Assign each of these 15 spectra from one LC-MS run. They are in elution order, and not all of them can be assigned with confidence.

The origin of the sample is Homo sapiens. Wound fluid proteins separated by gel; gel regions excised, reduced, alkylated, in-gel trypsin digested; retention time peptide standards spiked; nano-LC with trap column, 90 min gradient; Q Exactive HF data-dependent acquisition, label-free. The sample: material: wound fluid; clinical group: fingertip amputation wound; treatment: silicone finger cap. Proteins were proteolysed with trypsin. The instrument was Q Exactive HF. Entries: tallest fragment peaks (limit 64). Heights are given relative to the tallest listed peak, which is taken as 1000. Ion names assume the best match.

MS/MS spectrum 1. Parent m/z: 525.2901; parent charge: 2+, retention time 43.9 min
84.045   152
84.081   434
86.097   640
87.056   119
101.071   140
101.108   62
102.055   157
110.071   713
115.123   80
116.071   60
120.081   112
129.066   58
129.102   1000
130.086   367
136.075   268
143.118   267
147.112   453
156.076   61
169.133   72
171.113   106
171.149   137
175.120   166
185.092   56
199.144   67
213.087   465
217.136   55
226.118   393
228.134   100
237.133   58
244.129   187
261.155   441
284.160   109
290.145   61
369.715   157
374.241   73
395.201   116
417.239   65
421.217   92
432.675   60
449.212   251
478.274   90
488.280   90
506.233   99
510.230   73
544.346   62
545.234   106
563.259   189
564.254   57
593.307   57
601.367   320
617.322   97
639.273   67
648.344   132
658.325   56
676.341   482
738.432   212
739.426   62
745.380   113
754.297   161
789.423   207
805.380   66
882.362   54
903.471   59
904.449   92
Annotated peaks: 147.112 y1 +K, 261.155 y2 +N, 374.241 y3 +I, 544.346 y5 +GL, 601.367 y6 +G, 738.432 y7 +H, 369.715 y7++, 213.087 b2 +(+26)-EG, 449.212 b4 +VH, 506.233 b5 +G, 563.259 b6 +G, 676.341 b7 +L, 789.423 b8 +I, 903.471 b9 +N, 129.102 y1-H2O, 130.086 y1-NH3, 244.129 y2-NH3, 658.325 b7-H2O, 185.092 a2, 284.160 a3, 421.217 a4, 648.344 a7, 143.118 internal-GL-CO, 171.113 internal-GL, 228.134 internal-IN, 237.133 internal-VH, 84.045 imm(E-H2O), 84.081 imm(K-NH3), 86.097 imm(L/I), 87.056 imm(N), 101.108 imm(K), 102.055 imm(E), 110.071 imm(H)
Peptide matches:
1) (+26)-EGVHGGLINK [very likely, 85%]
Protein: Profilin-1 (PFN1, P07737)
Order not fixed by the main ion series: E1-G2

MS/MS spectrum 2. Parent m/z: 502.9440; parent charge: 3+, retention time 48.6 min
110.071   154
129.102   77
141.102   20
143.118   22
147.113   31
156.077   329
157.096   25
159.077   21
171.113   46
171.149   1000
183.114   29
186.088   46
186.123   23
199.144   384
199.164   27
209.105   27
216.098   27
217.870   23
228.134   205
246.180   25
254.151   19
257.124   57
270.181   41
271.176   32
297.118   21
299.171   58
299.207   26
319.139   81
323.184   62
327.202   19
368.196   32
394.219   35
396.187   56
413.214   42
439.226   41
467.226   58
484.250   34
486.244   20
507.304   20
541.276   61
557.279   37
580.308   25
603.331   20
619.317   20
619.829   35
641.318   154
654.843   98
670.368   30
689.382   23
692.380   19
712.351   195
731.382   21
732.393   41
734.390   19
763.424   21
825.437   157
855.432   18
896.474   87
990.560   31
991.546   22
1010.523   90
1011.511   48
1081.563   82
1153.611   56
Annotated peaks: 156.077 y1 +H, 319.139 y2 +Y, 641.318 y4 +HK(cam), 712.351 y5 +A, 825.437 y6 +L, 896.474 y7 +A, 1010.523 y8 +N, 1081.563 y9 +A, 541.276 y9++, 619.317 y11++ +GV, 654.843 y12++ +A, 199.144 b2 +VV, 270.181 b3 +A, 327.202 b4 +G, 486.244 y3-H2O, 171.149 a2, 299.207 a4, 129.102 internal-GV-CO, 143.118 internal-VA-CO, 157.096 internal-GV, 171.113 internal-VA, 186.088 internal-AN, 209.105 internal-AH, 228.134 internal-VAG, 257.124 internal-ANA, 299.171 internal-NAL, 323.184 internal-HK(cam), 394.219 internal-AHK(cam), 507.304 internal-LAHK(cam), 557.279 internal-AHK(cam)Y, 110.071 imm(H)
Peptide matches:
1) VVAGVANALAHK(cam)YH [toss-up, 55%]
2) VVAGVANALAH(cam)KYH [long shot, 20%]
These differ only in where the modification sits.

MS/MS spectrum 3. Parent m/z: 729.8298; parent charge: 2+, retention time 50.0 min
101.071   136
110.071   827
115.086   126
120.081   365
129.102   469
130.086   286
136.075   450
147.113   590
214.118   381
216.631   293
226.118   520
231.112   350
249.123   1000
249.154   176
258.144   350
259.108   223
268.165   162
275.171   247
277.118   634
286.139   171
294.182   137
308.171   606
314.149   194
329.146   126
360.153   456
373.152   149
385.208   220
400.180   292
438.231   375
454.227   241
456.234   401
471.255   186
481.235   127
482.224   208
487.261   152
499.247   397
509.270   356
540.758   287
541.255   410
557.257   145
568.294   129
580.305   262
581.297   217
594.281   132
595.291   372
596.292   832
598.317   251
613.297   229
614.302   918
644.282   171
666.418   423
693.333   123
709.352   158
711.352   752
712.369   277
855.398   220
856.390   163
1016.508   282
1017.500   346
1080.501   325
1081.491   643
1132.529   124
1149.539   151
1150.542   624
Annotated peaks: 147.113 y1 +K, 275.171 y2 +Q, 438.231 y3 +Y, 509.270 y4 +A, 580.305 y5 +A, 709.352 y6 +Q(deam), 856.390 y7 +M(ox), 1081.491 y9 +PQ, 541.255 y9++, 277.118 b2 +EF, 129.102 y1-H2O, 130.086 y1-NH3, 258.144 y2-NH3, 1017.500 y9-CH4SO, 259.108 b2-H2O, 360.153 b3-H2O, 249.123 a2, 373.152 internal-PQM(ox), 101.071 imm(Q), 120.081 imm(F), 136.075 imm(Y)
Peptide matches:
1) EFTPQM(ox)Q(deam)AAYQK [very likely, 90%]
2) EFTPQ(deam)M(ox)QAAYQK [long shot, 5%]
These differ only in where the modification sits.
Protein: Hemoglobin subunit delta (HBD, P02042)
Order not fixed by the main ion series: E1-F2, P4-Q5

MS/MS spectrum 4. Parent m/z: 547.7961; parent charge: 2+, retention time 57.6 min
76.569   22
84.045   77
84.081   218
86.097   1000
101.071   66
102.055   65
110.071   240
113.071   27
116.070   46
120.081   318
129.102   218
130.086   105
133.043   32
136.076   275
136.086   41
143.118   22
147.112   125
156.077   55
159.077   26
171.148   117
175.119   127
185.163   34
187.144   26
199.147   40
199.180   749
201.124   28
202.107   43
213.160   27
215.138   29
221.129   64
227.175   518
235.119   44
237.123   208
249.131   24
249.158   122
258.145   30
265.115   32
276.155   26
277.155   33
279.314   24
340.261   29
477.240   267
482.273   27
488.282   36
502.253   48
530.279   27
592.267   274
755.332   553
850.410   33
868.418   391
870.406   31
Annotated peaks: -
Peptide matches: no reliable match

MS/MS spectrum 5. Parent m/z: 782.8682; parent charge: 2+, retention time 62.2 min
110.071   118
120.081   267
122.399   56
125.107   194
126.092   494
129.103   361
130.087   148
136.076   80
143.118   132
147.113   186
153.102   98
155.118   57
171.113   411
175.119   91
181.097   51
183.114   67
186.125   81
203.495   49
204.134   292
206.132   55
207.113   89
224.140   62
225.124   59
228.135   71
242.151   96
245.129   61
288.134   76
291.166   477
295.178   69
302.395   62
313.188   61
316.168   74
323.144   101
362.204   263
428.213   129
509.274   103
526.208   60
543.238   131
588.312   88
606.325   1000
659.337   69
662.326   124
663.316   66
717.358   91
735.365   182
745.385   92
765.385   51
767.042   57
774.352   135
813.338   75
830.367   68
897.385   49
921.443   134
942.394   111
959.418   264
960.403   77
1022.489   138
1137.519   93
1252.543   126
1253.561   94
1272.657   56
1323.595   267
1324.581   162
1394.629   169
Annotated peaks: 147.113 y1 +K, 204.134 y2 +G, 291.166 y3 +S, 362.204 y4 +A, 509.274 y5 +F, 606.325 y6 +P, 735.365 y7 +E, 921.443 y8 +W, 1022.489 y9 +T, 1137.519 y10 +D, 1252.543 y11 +D, 1323.595 y12 +A, 1394.629 y13 +A, 171.113 b1 +(ac)-K, 242.151 b2 +A, 313.188 b3 +A, 428.213 b4 +D, 543.238 b5 +D, 830.367 b7 +TW, 959.418 b8 +E, 129.103 y1-H2O, 130.087 y1-NH3, 186.125 y2-H2O, 588.312 y6-H2O, 717.358 y7-H2O, 224.140 b2-H2O, 225.124 b2-NH3, 295.178 b3-H2O, 526.208 b5-NH3, 813.338 b7-NH3, 942.394 b8-NH3, 143.118 a1, 774.352 precursor-NH3++, 245.129 internal-PF, 288.134 internal-TW, 316.168 internal-PFA, 120.081 imm(F)
Peptide matches:
1) (ac)-KAADDTWEPFASGK [very likely, 90%]
Protein: Transthyretin (TTR, P02766)
Order not fixed by the main ion series: none

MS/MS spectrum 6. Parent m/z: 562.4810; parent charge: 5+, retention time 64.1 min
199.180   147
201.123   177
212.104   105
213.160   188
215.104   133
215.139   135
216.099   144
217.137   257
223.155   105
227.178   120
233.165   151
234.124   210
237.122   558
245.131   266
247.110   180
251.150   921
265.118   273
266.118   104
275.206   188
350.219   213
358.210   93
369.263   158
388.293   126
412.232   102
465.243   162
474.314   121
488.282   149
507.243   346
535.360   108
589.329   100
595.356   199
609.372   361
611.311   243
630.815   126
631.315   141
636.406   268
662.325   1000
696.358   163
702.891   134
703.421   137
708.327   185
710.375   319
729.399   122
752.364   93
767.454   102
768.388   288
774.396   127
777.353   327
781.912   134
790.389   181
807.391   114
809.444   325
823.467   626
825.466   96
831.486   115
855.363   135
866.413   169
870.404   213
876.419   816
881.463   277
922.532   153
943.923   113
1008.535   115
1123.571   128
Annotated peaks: 275.206 y2 +KK, 388.293 y3 +L, 535.360 y4 +F, 636.406 y5 +T, 1008.535 y8 +NEE, 1123.571 y9 +D, 630.815 y10++ +H, 790.389 y13++ +TAF, 870.404 y14++ +C(cam), 943.923 y15++ +M(ox), 213.160 b2 +LV, 369.263 b3 +R, 609.372 b5 +PE(me), 823.467 b7 +VD, 412.232 b7++, 922.532 b8 +V, 631.315 y10++ isotope
Peptide matches:
1) LVRPE(me)VDVM(ox)C(cam)TAFHDNEETFLKK [likely, 75%]
2) LVRPEVD(me)VM(ox)C(cam)TAFHDNEETFLKK [long shot, 10%]
These differ only in where the modification sits.
Protein: Albumin (ALB, P02768)

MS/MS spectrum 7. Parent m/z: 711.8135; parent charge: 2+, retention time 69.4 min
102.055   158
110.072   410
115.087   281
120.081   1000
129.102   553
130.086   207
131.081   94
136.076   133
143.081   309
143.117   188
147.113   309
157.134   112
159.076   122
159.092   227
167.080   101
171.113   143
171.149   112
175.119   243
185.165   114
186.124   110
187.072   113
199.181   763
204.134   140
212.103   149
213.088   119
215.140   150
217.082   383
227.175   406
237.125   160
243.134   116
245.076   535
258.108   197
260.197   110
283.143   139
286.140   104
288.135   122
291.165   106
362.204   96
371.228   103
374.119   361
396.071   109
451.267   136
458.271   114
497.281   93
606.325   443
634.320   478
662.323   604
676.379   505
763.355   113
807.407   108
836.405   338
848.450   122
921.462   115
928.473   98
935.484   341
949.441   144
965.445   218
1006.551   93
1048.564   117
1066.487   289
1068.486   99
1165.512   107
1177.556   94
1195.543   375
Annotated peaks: -
Peptide matches: none found

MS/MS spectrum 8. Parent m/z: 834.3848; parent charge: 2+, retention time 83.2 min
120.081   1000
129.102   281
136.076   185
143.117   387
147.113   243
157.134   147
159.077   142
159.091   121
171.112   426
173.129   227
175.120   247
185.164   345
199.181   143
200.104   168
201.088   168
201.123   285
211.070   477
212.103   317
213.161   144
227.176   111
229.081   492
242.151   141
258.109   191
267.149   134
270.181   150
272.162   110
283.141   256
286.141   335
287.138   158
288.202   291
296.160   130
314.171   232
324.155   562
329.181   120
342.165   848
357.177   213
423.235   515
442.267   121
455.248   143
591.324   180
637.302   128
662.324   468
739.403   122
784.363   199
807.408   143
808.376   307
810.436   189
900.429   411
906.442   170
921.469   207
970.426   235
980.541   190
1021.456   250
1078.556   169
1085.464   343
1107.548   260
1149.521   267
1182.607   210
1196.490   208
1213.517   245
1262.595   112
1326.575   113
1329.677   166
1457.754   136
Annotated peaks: 175.120 y1 +R, 288.202 y2 +L, 637.302 y5 +SM(ox)D, 784.363 y6 +F, 970.426 y8 +GE, 1085.464 y9 +D, 1213.517 y10 +Q, 229.081 b2 +(+26)-DS, 342.165 b3 +L, 455.248 b4 +L, 1021.456 y9-CH4SO, 1149.521 y10-CH4SO, 1196.490 y10-NH3, 1262.595 y11-CH4SO, 211.070 b2-H2O, 324.155 b3-H2O, 201.088 a2, 314.171 a3, 357.177 internal-LQD, 442.267 internal-SLLQ, 120.081 imm(F)
Peptide matches:
1) (+26)-DSLLQDGEFSM(ox)DLR [very likely, 90%]
Protein: Profilin-1 (PFN1, P07737)
Order not fixed by the main ion series: D1-S2, G7-E8, S10-D12

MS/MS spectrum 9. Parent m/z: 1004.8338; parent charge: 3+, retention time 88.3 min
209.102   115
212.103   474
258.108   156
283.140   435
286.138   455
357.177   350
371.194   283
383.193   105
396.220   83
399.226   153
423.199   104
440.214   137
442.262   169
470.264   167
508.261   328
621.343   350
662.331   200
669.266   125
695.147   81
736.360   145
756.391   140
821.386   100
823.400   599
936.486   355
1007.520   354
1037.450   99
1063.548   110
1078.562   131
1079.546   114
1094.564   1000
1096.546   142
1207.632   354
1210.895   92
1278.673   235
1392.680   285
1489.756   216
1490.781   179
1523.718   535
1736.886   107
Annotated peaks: 508.261 y4, 621.343 y5 +L, 736.360 y6 +D, 823.400 y7 +S, 936.486 y8 +L, 1007.520 y9 +A, 1094.564 y10 +S, 1207.632 y11 +L, 1278.673 y12 +A, 1489.756 y14 +PN, 286.138 b3 +VAD, 357.177 b4 +A, 470.264 b5 +L, 756.391 b8 +TNA, 1063.548 b11 +VAH, 1392.680 b14 +VDD, 1523.718 b15 +M, 283.140 y2-NH3, 442.262 a5, 209.102 internal-AH, 212.103 internal-PN, 258.108 internal-ADA, 371.194 internal-ADAL, 396.220 internal-PNAL, 423.199 internal-AHVD
Peptide matches:
1) VADALTNAVAHVDDMPNALSALSDLHAH(ox)K [long shot, 35%]
2) VADALTNAVAHVDDMPNALSALSDLH(ox)AHK [long shot, 35%]
These differ only in where the modification sits.

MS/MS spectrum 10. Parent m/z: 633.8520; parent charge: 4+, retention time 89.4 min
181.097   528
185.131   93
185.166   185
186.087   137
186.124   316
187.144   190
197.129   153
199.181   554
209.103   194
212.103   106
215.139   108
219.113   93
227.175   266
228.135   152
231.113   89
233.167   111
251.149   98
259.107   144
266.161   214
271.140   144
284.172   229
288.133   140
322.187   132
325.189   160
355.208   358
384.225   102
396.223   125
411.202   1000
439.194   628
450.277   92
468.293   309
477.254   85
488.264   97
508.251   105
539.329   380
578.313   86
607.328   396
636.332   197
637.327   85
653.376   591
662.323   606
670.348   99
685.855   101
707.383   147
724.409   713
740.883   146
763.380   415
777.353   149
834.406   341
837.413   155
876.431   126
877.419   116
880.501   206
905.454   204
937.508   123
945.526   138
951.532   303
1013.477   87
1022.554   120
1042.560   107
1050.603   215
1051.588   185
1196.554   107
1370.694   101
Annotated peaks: -
Peptide matches: no reliable match

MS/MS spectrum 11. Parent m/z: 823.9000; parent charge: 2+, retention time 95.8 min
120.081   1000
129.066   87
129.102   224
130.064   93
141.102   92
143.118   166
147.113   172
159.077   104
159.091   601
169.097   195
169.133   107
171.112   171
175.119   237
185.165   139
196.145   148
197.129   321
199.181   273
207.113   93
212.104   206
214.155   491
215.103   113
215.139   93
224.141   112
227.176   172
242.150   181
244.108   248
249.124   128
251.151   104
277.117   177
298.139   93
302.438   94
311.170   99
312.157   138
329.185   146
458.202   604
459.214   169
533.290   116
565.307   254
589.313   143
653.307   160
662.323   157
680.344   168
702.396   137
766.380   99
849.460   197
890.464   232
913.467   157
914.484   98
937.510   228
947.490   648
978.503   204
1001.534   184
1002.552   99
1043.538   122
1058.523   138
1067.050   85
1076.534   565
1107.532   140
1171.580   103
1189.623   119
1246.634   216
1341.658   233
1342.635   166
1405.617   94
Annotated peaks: 175.119 y1 +R, 653.307 y5, 766.380 y6 +I, 913.467 y7 +F, 242.150 b2 +QL, 329.185 b3 +S, 224.141 b2-H2O, 311.170 b3-H2O, 312.157 b3-NH3, 1107.532 b9-H2O, 214.155 a2, 120.081 imm(F)
Peptide matches:
1) QLSFEEFIMLM(diox)AR [toss-up, 40%]
2) QLSFEEFIM(diox)LMAR [long shot, 30%]
These differ only in where the modification sits.

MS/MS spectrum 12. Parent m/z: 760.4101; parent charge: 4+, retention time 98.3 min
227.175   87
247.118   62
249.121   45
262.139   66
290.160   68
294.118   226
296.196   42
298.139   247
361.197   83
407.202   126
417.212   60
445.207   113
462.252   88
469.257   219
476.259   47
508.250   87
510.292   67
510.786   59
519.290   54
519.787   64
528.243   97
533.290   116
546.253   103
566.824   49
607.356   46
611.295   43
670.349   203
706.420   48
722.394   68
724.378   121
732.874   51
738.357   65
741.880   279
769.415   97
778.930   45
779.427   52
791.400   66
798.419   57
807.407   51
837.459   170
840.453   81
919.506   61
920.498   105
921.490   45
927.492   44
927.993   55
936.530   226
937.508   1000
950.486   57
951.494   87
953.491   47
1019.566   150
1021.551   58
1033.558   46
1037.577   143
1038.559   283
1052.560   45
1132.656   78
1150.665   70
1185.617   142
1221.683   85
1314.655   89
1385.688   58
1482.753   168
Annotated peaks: -
Peptide matches: no reliable match

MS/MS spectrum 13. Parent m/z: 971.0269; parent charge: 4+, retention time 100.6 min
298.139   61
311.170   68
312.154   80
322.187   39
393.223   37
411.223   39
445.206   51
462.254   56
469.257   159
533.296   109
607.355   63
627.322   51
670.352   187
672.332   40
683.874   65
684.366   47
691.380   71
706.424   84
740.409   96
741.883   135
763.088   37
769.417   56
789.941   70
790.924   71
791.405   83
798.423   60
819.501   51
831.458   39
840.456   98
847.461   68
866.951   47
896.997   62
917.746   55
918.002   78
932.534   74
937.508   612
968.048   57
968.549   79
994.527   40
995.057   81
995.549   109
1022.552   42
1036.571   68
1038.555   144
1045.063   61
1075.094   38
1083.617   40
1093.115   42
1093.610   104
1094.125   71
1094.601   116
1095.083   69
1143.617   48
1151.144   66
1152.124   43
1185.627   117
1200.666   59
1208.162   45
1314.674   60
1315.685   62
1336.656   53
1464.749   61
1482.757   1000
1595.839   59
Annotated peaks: 462.254 y4, 533.296 y5 +A, 670.352 y6 +H, 769.417 y7 +V, 840.456 y8 +A, 937.508 y9 +P, 469.257 y9++, 1038.555 y10 +T, 1185.627 y11 +F, 1314.674 y12 +E, 1482.757 y14 +PA, 741.883 y14++, 1595.839 y15 +L, 798.423 y15++, 866.951 y16++ +H, 994.527 y19++ +LAA, 1045.063 y20++ +T, 1094.601 y21++ +V, 1151.144 y22++ +L, 312.154 b3 +VDP, 411.223 b4 +V, 672.332 b6 +NF, 1083.617 b9 +K(cam)LL, 790.924 b13++, 847.461 b14++ +L, 896.997 b15++ +V, 1075.094 b19++, 1143.617 b20++ +H, 1464.749 y14-H2O, 995.057 b17-H2O++, 995.549 b17-NH3++, 298.139 internal-PAE, 311.170 internal-PVN, 322.187 internal-AHL, 393.223 internal-LAAH, 445.206 internal-PAEF, 1315.685 y12 isotope
Peptide matches:
1) VDPVNFK(cam)LLSHC(cam)LLVTLAAHLPAEFTPAVHASLDK [likely, 65%]
2) VDPVNFKLLSH(cam)C(cam)LLVTLAAHLPAEFTPAVHASLDK [long shot, 5%]
These differ only in where the modification sits.

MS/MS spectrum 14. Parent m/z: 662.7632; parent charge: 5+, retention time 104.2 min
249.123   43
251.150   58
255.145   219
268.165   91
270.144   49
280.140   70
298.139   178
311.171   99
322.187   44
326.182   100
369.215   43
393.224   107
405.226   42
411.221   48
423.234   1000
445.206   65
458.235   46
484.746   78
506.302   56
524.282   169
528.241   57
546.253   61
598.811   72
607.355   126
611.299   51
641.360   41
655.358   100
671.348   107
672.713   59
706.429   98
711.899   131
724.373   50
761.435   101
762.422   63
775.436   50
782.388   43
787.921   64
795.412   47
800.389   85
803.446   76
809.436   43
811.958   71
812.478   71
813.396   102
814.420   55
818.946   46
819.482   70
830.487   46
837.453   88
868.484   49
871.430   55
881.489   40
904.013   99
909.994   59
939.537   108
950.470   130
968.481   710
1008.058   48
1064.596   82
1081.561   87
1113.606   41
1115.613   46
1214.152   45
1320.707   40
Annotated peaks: 255.145 y2 +VH, 326.182 y3 +A, 423.234 y4 +P, 524.282 y5 +T, 671.348 y6 +F, 800.389 y7 +E, 871.430 y8 +A, 968.481 y9 +P, 484.746 y9++, 1081.561 y10 +L, 787.921 y15++, 837.453 y16++ +V, 411.221 b4, 818.946 b14++, 868.484 b15++ +V, 405.226 y4-H2O, 782.388 y7-H2O, 950.470 y9-H2O, 909.994 b16-H2O++, 249.123 internal-FT, 251.150 internal-HL, 268.165 internal-PAV, 270.144 internal-TPA, 280.140 internal-AAH, 298.139 internal-PAE, 311.171 internal-PVN, 322.187 internal-AHL, 369.215 internal-TPAV, 393.224 internal-LAAH, 445.206 internal-PAEF, 458.235 internal-PVNF, 546.253 internal-PAEFT
Peptide matches:
1) VDPVNFKLLSHC(cam)LLVTLAAHLPAEFTPAVH [very likely, 90%]
Protein: Hemoglobin subunit alpha (HBA1, P69905)
Peptide ends: one end was not made by the enzyme
Order not fixed by the main ion series: V1-V4, N5-L14, T16-H20, V29-H30

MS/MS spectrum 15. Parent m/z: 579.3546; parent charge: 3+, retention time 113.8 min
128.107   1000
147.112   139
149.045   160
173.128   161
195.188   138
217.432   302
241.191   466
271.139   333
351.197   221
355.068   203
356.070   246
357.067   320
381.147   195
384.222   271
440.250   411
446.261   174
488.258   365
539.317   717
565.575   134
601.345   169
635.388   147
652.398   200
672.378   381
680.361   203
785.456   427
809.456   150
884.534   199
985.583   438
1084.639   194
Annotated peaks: 147.112 y1 +K, 351.197 y3 +FG, 488.258 y4 +H, 601.345 y5 +I, 672.378 y6 +A, 785.456 y7 +L, 884.534 y8 +V, 985.583 y9 +T, 1084.639 y10 +V, 440.250 b4, 539.317 b5 +V, 652.398 b6 +L, 635.388 b6-NH3, 128.107 a1, 241.191 a2, 271.139 internal-GNV, 384.222 internal-LGNV
Peptide matches:
1) (ac)-LLGNVLVTVLAIHFGK [very likely, 90%]
Order not fixed by the main ion series: L1-N4, F14-G15